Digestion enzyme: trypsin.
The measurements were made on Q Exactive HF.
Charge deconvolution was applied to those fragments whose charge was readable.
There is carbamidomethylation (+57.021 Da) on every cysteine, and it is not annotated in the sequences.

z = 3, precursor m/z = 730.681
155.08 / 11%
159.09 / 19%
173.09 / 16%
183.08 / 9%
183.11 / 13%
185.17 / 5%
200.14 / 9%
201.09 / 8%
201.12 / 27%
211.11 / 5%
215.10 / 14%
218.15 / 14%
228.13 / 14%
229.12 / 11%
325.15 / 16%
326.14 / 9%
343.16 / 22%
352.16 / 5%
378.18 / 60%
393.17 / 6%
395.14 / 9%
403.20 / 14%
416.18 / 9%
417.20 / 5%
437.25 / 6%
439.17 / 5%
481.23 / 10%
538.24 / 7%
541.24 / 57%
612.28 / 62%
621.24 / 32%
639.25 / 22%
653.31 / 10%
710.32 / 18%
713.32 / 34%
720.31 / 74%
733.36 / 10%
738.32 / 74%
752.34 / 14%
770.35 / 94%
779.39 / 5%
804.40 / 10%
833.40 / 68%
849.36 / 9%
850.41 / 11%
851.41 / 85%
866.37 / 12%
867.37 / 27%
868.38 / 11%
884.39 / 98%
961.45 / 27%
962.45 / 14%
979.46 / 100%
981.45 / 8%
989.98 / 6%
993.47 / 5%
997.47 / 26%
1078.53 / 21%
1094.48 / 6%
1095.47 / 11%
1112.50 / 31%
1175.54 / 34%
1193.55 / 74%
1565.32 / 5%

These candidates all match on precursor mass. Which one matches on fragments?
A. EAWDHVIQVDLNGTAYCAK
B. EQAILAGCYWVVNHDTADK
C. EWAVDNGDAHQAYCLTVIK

Option A, EAWDHVIQVDLNGTAYCAK.

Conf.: 0.99
Peak assignments: b8 (979.46); y8 (884.39); y7 (770.35); b7 (851.41); b10 (1193.55); b6-H2O (720.31); b6 (738.32); b7-H2O (833.40); y5 (612.28); y3 (378.18); y4 (541.24); b10-H2O (1175.54); y6 (713.32); b5-H2O (621.24); y10 (1112.50); y8-NH3 (867.37); y2-NH3 (201.12); b8-H2O (961.45); y9 (997.47); QVD internal (343.16); b5 (639.25); b9 (1078.53); Imm-W (159.09); a6 (710.32); a2 (173.09); QV internal (228.13); y7-H2O (752.34); y2 (218.15); VD internal (215.10); y8-H2O (866.37); y10-NH3 (1095.47); DL internal (229.12); b8-H2O^2 (481.23); b2-H2O (183.08); AYC internal (395.14); y2-H2O (200.14); b2 (201.09); WDHV internal (538.24); y10-H2O (1094.48); DHV internal (352.16); b7-H2O^2 (417.20); WDH internal (439.17)